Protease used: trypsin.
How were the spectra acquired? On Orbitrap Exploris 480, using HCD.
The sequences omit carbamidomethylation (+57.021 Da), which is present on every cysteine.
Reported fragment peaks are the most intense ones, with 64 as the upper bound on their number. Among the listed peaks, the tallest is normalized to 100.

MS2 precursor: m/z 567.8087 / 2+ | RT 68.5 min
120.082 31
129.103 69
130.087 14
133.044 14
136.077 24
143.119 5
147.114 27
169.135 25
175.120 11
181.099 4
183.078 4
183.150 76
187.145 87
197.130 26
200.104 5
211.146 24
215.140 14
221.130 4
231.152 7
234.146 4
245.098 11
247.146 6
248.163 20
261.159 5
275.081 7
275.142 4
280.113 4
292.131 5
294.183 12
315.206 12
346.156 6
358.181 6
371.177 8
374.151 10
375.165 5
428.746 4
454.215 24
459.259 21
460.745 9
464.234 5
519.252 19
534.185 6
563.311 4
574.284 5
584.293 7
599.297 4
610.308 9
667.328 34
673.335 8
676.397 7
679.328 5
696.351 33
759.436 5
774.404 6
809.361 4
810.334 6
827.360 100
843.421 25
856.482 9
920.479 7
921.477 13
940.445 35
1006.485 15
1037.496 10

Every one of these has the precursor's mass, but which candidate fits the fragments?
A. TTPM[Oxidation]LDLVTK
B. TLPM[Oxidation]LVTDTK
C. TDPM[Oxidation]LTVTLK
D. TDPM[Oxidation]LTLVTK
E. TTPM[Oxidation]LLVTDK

Candidate B: TLPM[Oxidation]LVTDTK. The b and y ions that match come to 2 for A, 8 for B, 1 for C, 2 for D and 1 for E.

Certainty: secure
Identified fragments: 187.145 -> a2; 129.103 -> y1-H2O; 147.114 -> y1; 197.130 -> b2-H2O; 248.163 -> y2; 215.140 -> b2; 130.087 -> y1-NH3; 294.183 -> b3-H2O; 856.482 -> y8-CH4SO; 460.745 -> y8²⁺; 676.397 -> y6; 920.479 -> y8; 358.181 -> internal LPM[Oxidation]; 464.234 -> y4; 428.746 -> y8-CH4SO²⁺; 563.311 -> y5
Looks chimeric with: VPICGGVCFK (2+, m/z 568.79): 454.215 -> y3; 584.293 -> b6; 610.308 -> y5; 667.328 -> y6; 827.360 -> y7; 940.445 -> y8; 1037.496 -> y9